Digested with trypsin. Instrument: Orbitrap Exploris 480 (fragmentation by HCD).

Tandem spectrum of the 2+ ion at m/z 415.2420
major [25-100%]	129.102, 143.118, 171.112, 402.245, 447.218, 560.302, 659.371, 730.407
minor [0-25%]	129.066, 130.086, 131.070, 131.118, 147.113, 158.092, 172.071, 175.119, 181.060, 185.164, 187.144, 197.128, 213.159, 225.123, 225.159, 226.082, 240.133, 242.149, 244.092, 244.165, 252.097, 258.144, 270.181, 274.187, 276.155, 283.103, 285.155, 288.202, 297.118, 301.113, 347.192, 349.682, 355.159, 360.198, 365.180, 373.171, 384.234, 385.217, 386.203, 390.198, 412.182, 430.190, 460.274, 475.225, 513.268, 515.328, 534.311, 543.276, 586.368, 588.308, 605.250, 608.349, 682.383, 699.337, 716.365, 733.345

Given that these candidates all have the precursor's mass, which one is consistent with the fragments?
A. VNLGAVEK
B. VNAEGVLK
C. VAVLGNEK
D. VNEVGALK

Select C (VAVLGNEK).

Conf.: high, 99%
Assignments: 129.102 is y_1-18, 130.086 is y_1-17, 143.118 is a_2, 147.113 is y_1, 171.112 is b_2, 172.071 is GN internal, 185.164 is VL-28 internal, 213.159 is VL internal, 226.082 is NE-18 internal, 244.092 is NE internal, 258.144 is y_2-18, 270.181 is b_3, 276.155 is y_2, 283.103 is GNE-18 internal, 285.155 is LGN internal, 301.113 is GNE internal, 373.171 is y_3-17, 390.198 is y_3, 430.190 is y_4-17, 447.218 is y_4, 543.276 is y_5-17, 560.302 is y_5, 659.371 is y_6, 730.407 is y_7